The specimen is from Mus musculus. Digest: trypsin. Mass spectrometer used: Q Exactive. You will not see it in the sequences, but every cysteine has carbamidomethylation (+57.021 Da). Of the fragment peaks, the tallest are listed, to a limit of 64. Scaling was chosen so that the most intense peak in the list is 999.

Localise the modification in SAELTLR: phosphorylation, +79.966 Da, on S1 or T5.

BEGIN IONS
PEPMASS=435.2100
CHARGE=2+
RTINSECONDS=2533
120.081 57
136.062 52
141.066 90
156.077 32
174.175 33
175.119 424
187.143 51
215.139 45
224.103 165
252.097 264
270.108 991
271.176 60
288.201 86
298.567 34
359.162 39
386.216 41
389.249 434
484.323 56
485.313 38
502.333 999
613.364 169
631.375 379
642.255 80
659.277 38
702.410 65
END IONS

The ion evidence from y3 at 389.249, y4 at 502.333 and y5 at 631.375 matches a modified S1 and not a modification on T5. The site is S1: S[Phospho]AELTLR.

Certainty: 99%
Peak labels:
mz,ion
141.066,b2-H3PO4
175.119,y1
187.143,internal LT-CO
215.139,internal LT
270.108,b3-H3PO4
271.176,y2-NH3
288.201,y2
386.216,precursor-H3PO4^2
389.249,y3
484.323,y4-H2O
502.333,y4
613.364,y5-H2O
631.375,y5
702.410,y6